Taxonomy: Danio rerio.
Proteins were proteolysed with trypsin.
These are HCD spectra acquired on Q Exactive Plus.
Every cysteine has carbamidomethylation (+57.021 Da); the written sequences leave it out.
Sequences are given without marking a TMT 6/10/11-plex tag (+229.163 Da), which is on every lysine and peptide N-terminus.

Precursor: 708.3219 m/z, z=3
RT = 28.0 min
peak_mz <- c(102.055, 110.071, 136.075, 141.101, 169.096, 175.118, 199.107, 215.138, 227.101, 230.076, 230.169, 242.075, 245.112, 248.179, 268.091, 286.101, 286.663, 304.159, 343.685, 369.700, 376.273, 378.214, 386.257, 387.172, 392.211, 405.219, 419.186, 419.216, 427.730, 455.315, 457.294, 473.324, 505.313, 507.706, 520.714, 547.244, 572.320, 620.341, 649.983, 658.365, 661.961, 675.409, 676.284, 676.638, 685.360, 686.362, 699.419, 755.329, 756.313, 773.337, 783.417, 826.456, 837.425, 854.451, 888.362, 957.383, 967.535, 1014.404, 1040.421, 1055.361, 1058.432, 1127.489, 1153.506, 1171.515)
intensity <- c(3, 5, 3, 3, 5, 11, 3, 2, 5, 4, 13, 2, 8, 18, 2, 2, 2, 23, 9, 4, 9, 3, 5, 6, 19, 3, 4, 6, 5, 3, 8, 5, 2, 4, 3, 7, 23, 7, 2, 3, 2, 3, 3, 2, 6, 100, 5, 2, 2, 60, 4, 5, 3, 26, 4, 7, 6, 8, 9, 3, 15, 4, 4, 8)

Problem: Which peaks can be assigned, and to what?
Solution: 102.055 [imm E], 141.101 [int(PA-28)], 169.096 [int(PA)], 175.118 [y1], 199.107 [int(PE-28)], 215.138 [int(IT)], 227.101 [int(PE)], 230.076 [int(DN)], 230.169 [cleaved tag], 304.159 [y2], 387.172 [y6^2+], 419.186 [y3], 457.294 [b3], 547.244 [y4], 572.320 [b4], 658.365 [a5], 676.284 [y5], 686.362 [b5], 755.329 [y6-18], 756.313 [y6-17], 773.337 [y6], 783.417 [b6], 826.456 [a7], 837.425 [b7-17], 854.451 [b7], 888.362 [y7], 957.383 [y8-98], 967.535 [b8], 1055.361 [y8], 1058.432 [y9-98], 1171.515 [y10-98]

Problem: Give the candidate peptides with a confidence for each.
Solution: GGIDNPAITS(+79.97)DPEQDER
Estimated probability: 0.98

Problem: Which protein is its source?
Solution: Rho GTPase-activating protein 5 (arhgap5, F1R372), residues 1209 to 1225.

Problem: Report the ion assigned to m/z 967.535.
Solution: m/z 967.535 corresponds to b8, i.e. the first 8 residues (GGIDNPAI), charge 1+.

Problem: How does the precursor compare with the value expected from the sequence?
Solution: The calculated value is m/z 708.3212, and the resulting error is +0.9 ppm.

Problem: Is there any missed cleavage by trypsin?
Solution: Missed cleavages: none.